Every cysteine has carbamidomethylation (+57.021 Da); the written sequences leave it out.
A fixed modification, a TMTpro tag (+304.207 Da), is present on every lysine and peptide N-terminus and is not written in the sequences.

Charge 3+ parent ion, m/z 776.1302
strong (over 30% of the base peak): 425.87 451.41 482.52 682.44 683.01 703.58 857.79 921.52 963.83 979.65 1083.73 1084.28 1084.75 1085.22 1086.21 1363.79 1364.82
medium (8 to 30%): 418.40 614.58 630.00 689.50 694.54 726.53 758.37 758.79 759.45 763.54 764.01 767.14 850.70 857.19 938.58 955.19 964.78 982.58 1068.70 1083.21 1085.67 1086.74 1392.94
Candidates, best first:
* LKLPPTFFCYK (confidence 99%)
Modifications: only the fixed ones | Elemental formula: C94[13C]21H179N17[15N]6O24S | Monoisotopic mass: 2325.3741 Da | Mass error: -2.3 ppm | Share of listed intensity explained: 48% | Cleavages seen: 7 of 10 | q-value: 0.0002 | Taxon: Homo sapiens | Observed mass: 2325.369 Da
Peak assignments: 418.40 b1 | 425.87 b2++ | 451.41 y1 | 482.52 b3++ | 614.58 y2 | 630.00 b6++ | 682.44 y8++ | 694.54 b7-H2O++ | 703.58 b7++ | 850.70 b2 | 857.19 b9++ | 921.52 y4 | 938.58 b10++ | 955.19 y10++ | 963.83 b3 | 964.78 b3 iso1 | 1068.70 y5 | 1363.79 y8 | 1364.82 y8 iso1

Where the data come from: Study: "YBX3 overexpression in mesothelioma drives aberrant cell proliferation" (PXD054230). The sample was taken from Homo sapiens. Experimental condition: material: cultured cells; extract: OOPS interface (RNA-bound proteins); mixed conditions: mesothelioma patient-derived cell lines 7T, 8T, 13T and healthy primary control cells. The digest was prepared with trypsin. How were the spectra acquired? On Orbitrap Fusion Lumos, using CID. The fragment scans are low resolution (about ±0.5 m/z).